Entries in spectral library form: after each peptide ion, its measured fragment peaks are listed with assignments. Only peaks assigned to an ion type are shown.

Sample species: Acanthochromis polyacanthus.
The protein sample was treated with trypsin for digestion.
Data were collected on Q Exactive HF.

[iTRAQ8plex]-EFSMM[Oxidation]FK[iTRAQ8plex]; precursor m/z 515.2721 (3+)
-----
102.055 -> I=13 [Imm-E]
104.053 -> I=33 [Imm-M]
305.211 -> I=28 [whole tag]
434.252 -> I=32 [b1]
451.316 -> I=100 [y1]
553.328 -> I=7 [a2]
581.320 -> I=27 [b2]
598.385 -> I=48 [y2]
640.355 -> I=6 [a3]
650.344 -> I=27 [b3-H2O]
668.353 -> I=30 [b3]
681.423 -> I=6 [y3-CH4SO]
781.383 -> I=7 [b4-H2O]
799.396 -> I=12 [b4]
-----
Conf.: 0.99

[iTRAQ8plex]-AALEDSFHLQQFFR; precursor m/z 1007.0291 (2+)
-----
110.072 -> I=11 [Imm-H]
158.092 -> I=2 [y1-NH3]
175.119 -> I=20 [y1]
305.209 -> I=16 [whole tag]
322.188 -> I=6 [y2]
348.253 -> I=10 [a1]
376.247 -> I=100 [b1]
419.288 -> I=11 [a2]
447.284 -> I=51 [b2]
469.257 -> I=7 [y3]
532.373 -> I=3 [a3]
560.369 -> I=16 [b3]
597.316 -> I=8 [y4]
689.410 -> I=9 [b4]
725.374 -> I=13 [y5]
804.443 -> I=18 [b5]
838.461 -> I=13 [y6]
891.473 -> I=3 [b6]
975.505 -> I=13 [y7]
1038.538 -> I=6 [b7]
1122.577 -> I=3 [y8]
1175.583 -> I=8 [b8]
1209.616 -> I=36 [y9]
1324.638 -> I=14 [y10]
1453.678 -> I=14 [y11]
1566.752 -> I=13 [y12]
1637.815 -> I=18 [y13]
1638.810 -> I=20 [y13 iso1]
1691.837 -> I=3 [b12]
-----
Conf.: 0.99

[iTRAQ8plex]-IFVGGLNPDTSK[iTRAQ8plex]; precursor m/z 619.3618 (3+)
-----
305.211 -> I=32 [whole tag]
390.299 -> I=9 [a1]
418.294 -> I=81 [b1]
451.316 -> I=100 [y1]
538.350 -> I=12 [y2]
565.362 -> I=15 [b2]
639.398 -> I=10 [y3]
664.431 -> I=5 [b3]
778.476 -> I=16 [b5]
851.477 -> I=5 [y5]
873.535 -> I=18 [b6-H2O]
891.566 -> I=3 [b6]
-----
Conf.: 0.99

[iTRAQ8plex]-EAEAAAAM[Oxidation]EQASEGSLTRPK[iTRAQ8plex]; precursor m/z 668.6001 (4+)
-----
101.071 -> I=19 [Imm-Q]
102.056 -> I=14 [Imm-E]
143.081 -> I=10 [int(AA)]
214.118 -> I=9 [int(AAA)]
219.080 -> I=23 [int(AM[Oxidation])]
240.098 -> I=23 [int(EQ-H2O)]
249.090 -> I=10 [int(M[Oxidation]E-CO)]
258.109 -> I=8 [int(EQ)]
259.073 -> I=15 [int(M[Oxidation]E-H2O)]
277.085 -> I=26 [int(M[Oxidation]E)]
305.211 -> I=16 [whole tag]
348.122 -> I=13 [int(AM[Oxidation]E)]
405.143 -> I=18 [int(M[Oxidation]EQ)]
434.253 -> I=32 [b1]
451.315 -> I=15 [y1]
505.290 -> I=22 [b2]
531.831 -> I=11 [y7(2+)]
548.369 -> I=41 [y2]
634.333 -> I=68 [b3]
639.869 -> I=19 [y9(2+)]
675.389 -> I=19 [y10(2+)]
705.369 -> I=84 [b4]
739.414 -> I=10 [y11(2+)]
748.413 -> I=8 [a5]
776.406 -> I=100 [b5]
803.934 -> I=8 [y12(2+)]
805.514 -> I=9 [y4]
847.445 -> I=84 [b6]
918.472 -> I=54 [b7]
1062.653 -> I=16 [y7]
1278.726 -> I=13 [y9]
1349.752 -> I=8 [y10]
-----
Conf.: 0.99

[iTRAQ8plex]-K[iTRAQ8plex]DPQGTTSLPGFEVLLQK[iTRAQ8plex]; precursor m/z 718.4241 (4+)
-----
101.071 -> I=9 [Imm-Q]
102.055 -> I=15 [Imm-E]
302.150 -> I=19 [int(PGF)]
305.210 -> I=31 [whole tag]
426.771 -> I=15 [b2(2+)]
431.193 -> I=49 [int(PGFE)]
451.315 -> I=100 [y1]
530.260 -> I=10 [int(PGFEV)]
561.363 -> I=17 [y2-H2O]
562.348 -> I=42 [y2-NH3]
579.374 -> I=37 [y2]
692.458 -> I=41 [y3]
703.398 -> I=12 [b8-H2O(2+)]
712.406 -> I=13 [b8(2+)]
759.938 -> I=20 [b9-H2O(2+)]
768.944 -> I=34 [b9(2+)]
805.544 -> I=16 [y4]
845.981 -> I=14 [b11(2+)]
852.533 -> I=43 [b2]
984.031 -> I=14 [b13(2+)]
1536.884 -> I=7 [b9]
-----
Conf.: 0.99

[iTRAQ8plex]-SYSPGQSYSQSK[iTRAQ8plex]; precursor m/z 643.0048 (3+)
-----
101.071 -> I=18 [Imm-Q]
136.076 -> I=100 [Imm-Y]
283.140 -> I=31 [int(PGQ)]
305.211 -> I=29 [whole tag]
370.173 -> I=8 [int(SPGQ)]
392.243 -> I=23 [b1]
451.317 -> I=52 [y1]
527.310 -> I=8 [a2]
538.349 -> I=66 [y2]
555.307 -> I=21 [b2]
614.345 -> I=14 [a3]
624.328 -> I=32 [b3-H2O]
649.383 -> I=16 [y3-NH3]
666.407 -> I=12 [y3]
735.434 -> I=7 [y4-H2O]
753.440 -> I=37 [y4]
796.409 -> I=14 [b5]
916.502 -> I=8 [y5]
924.472 -> I=18 [b6]
993.492 -> I=22 [b7-H2O]
1011.503 -> I=14 [b7]
-----
Conf.: 0.99